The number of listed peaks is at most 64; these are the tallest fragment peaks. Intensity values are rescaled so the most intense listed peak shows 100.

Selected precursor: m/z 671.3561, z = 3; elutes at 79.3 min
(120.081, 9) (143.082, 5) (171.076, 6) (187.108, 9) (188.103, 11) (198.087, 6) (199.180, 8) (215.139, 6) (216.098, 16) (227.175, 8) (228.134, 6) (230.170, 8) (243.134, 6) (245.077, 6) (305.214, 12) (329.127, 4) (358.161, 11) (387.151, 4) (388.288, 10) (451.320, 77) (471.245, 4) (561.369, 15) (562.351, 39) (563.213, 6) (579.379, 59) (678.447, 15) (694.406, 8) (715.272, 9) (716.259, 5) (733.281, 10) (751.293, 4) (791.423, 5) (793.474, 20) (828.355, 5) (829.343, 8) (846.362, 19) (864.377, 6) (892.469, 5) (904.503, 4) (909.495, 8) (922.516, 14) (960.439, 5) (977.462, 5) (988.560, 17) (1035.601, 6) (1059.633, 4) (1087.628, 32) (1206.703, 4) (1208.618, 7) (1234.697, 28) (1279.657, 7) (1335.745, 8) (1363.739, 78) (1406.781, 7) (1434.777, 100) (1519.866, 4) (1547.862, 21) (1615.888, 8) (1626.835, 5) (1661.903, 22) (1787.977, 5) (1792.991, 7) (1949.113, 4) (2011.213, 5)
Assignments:
  451.320 y1
  579.379 y2
  678.447 y3
  793.474 y4
  922.516 y5
  1035.601 y6
  216.098 b2
  563.213 b5
  751.293 b7
  864.377 b8
  977.462 b9
  561.369 y2-H2O
  562.351 y2-NH3
  904.503 y5-H2O
  1547.862 y11-NH3
  198.087 b2-H2O
  329.127 b3-H2O
  733.281 b7-H2O
  846.362 b8-H2O
  960.439 b9-NH3
  188.103 a2
  358.161 internal LED
  471.245 internal LLED
  305.214 tag ion
Candidate: NTMTDSTILLEDVQK[TMTpro] (0.99)
Mods: a TMTpro tag on K15
Theoretical neutral mass: 2011.0468 Da
Mass error: -0.2 ppm
Bond coverage: 10 of 14
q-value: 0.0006
Protein match: Unconventional myosin-Va (Myo5a, Q9QYF3)
Protein positions: 1287-1301
Protein's organism: Rattus norvegicus
Neutral mass: 2011.046 Da
Order not fixed by the main ion series: N1-T2, M3-D5, S6-T7

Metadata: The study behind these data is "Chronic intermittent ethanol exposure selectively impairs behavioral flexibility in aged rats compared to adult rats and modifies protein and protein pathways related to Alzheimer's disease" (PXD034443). The sample derives from Rattus norvegicus. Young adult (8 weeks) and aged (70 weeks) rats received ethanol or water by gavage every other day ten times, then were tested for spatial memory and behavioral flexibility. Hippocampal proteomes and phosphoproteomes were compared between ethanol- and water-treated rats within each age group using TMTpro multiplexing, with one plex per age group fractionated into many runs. Sample details: material: hippocampus; time: young adult (8 weeks old at start); tmt mix: ethanol gavage and water gavage rats; fraction: 12. Proteins were proteolysed with trypsin. Spectrometer: Q Exactive HF.